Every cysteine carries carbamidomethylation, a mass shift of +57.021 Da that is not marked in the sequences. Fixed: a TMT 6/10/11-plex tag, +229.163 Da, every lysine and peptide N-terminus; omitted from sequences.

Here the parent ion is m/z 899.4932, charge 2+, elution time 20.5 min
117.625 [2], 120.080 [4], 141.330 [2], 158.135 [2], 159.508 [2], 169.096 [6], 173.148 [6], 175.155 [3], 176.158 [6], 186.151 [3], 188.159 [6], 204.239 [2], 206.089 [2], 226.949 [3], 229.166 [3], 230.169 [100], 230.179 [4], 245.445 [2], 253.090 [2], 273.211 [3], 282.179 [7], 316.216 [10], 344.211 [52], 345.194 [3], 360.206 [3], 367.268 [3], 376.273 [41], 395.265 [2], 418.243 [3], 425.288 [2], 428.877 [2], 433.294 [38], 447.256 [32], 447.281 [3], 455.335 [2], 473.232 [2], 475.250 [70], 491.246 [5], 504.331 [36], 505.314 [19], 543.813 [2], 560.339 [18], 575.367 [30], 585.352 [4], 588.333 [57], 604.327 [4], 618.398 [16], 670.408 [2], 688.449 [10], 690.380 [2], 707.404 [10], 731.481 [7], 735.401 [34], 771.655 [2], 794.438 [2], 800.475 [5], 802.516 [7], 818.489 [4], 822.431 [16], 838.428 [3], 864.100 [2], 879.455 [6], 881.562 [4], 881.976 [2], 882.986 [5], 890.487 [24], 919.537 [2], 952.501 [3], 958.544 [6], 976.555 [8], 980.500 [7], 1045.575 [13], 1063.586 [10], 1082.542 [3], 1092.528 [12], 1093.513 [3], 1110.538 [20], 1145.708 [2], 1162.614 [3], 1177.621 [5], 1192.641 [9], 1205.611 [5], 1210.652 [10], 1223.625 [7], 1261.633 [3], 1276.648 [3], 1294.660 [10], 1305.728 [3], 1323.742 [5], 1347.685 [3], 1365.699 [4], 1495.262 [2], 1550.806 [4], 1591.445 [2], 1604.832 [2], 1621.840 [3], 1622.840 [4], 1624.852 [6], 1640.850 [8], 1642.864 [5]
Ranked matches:
- NMLFSGTNISAGK: tentative
- NMLFSGTNIASGK: speculative
Two adjacent residues could be the other way round.
Measured neutral mass: 1796.972 Da
Peak labels under the best match:
  120.08 imm. F
  230.17 whole tag
  316.22 a1
  344.21 b1
  376.27 y1
  433.29 y2
  447.26 a2
  475.25 b2
  504.33 y3
  560.34 a3
  588.33 b3
  707.40 a4
  735.40 b4
  794.44 a5
  800.48 y6-H2O
  818.49 y6
  822.43 b5
  879.46 b6
  890.49 prec-H2O(2+)
  919.54 y7
  952.50 a7
  958.54 y8-H2O
  976.56 y8
  980.50 b7
  1045.58 y9-H2O
  1063.59 y9
  1192.64 y10-H2O
  1210.65 y10
  1276.65 b10-H2O
  1294.66 b10
  1305.73 y11-H2O
  1323.74 y11
  1347.69 b11-H2O
  1365.70 b11

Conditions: The digestion used trypsin. The fragmentation method was HCD.